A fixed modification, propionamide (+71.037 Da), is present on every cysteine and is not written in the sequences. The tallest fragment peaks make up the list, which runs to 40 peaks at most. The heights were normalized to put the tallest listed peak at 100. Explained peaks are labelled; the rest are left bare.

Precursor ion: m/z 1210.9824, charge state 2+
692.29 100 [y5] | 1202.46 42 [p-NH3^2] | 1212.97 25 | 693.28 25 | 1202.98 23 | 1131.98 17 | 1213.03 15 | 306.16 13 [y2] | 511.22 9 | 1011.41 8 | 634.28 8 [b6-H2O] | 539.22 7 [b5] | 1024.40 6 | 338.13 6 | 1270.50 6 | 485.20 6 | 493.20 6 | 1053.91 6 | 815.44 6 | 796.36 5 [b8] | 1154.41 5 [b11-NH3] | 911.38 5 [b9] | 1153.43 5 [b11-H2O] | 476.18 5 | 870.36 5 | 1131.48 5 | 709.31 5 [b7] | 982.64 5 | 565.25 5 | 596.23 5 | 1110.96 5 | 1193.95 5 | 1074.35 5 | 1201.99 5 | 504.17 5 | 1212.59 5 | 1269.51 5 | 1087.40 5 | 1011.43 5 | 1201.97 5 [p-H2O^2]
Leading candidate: SNSSYLGSDEMGSGDELPCDMR (prob. 90%)
Elemental formula: C95H149N27O41S3
Theoretical neutral mass: 2419.9566 Da
Error: -2.6 ppm
From protein: Phosphatidylinositol 3,4,5-trisphosphate-dependent Rac exchanger 1 protein (PREX1, Q8TCU6)
Location: 1188-1209
Taxon: Homo sapiens

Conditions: The sample comes from Homo sapiens. The sample: material: cerebral cortex; clinical group: Alzheimer disease; extract: sarkosyl-insoluble fraction. enzyme=trypsin. Which instrument? timsTOF Pro.